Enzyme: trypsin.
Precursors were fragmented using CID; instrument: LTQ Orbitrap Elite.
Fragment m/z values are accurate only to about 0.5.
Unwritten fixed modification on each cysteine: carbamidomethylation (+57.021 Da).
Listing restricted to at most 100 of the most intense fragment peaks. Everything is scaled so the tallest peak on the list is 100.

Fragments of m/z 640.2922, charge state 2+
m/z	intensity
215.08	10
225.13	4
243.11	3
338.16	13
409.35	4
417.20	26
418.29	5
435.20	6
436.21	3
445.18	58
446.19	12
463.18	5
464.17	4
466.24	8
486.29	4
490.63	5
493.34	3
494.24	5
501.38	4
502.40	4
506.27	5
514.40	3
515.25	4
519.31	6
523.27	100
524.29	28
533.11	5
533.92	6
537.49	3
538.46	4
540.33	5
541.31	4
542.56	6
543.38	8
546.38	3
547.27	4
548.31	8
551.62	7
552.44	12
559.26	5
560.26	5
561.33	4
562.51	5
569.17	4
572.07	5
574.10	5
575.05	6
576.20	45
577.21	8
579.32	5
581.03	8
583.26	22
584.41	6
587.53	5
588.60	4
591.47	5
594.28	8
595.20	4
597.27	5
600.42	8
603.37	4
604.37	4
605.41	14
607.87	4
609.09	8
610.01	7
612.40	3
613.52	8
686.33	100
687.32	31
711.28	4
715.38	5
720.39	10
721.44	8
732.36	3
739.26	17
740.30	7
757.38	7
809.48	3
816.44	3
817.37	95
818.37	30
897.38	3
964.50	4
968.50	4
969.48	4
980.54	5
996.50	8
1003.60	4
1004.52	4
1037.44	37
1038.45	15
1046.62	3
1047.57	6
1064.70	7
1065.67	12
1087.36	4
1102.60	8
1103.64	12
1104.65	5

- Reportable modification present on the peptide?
  Negative.

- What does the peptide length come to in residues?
  10 amino acid residues.

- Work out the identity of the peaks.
  338.16  y2 +YR
466.24  y3 +Q
523.27  y4 +G
686.33  y5 +Y
817.37  y6 +M
1037.44  y8 +GY
243.11  b2 +EI
463.18  b4 +GY
594.28  b5 +M
757.38  b6 +Y
506.27  y4-NH3
225.13  b2-H2O
445.18  b4-H2O
739.26  b6-H2O
215.08  a2
435.20  a4
576.20  y9++ or b5-H2O
446.19  b4-H2O isotope
524.29  y4 isotope
595.20  b5 isotope
687.32  y5 isotope
740.30  b6-H2O isotope
818.37  y6 isotope
1038.45  y8 isotope

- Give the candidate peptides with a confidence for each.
  EIGYMYGQYR 99%

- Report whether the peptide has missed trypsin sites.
  No missed cleavages.

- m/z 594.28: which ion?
  The signal at m/z 594.28 is annotated b5: the first 5 residues (EIGYM), charge 1+.

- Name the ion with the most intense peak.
  m/z 523.27 = y4; the last 4 residues (GQYR), charge 1+.

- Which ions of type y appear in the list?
  y2, y3, y4, y5, y6 and y8.